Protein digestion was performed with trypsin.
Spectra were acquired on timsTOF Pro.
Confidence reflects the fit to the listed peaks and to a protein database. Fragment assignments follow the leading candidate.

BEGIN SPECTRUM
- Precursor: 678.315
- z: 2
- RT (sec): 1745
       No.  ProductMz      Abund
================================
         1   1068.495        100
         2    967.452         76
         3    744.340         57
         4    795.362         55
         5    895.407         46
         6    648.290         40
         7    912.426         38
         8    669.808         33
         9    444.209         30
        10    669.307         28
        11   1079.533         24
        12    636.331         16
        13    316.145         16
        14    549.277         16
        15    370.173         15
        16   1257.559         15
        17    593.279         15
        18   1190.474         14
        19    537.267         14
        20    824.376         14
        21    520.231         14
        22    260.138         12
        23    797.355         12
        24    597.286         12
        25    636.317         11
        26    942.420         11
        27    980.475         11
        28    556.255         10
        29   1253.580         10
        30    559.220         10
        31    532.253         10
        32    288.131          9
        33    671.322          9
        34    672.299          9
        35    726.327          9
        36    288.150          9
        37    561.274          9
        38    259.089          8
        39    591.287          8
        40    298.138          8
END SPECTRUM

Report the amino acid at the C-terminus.
Glutamate, i.e. E.

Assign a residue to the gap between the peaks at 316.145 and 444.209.
The interval measures 128.064 and matches glutamine (Q), residue mass 128.059.

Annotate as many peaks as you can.
- 259.089: y2-H2O
- 288.150: a3
- 298.138: b3-H2O
- 316.145: b3
- 444.209: b4
- 532.253: y5
- 537.267: int. PAPDVG
- 597.286: int. PDVGVE
- 669.307: precursor-H2O(2+)
- 669.808: precursor-NH3(2+)
- 726.327: y7-H2O
- 744.340: y7
- 797.355: y8-H2O
- 824.376: b8
- 912.426: y9
- 980.475: b10
- 1079.533: b11

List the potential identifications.
1. DSLQPAPDVGVEE - 99%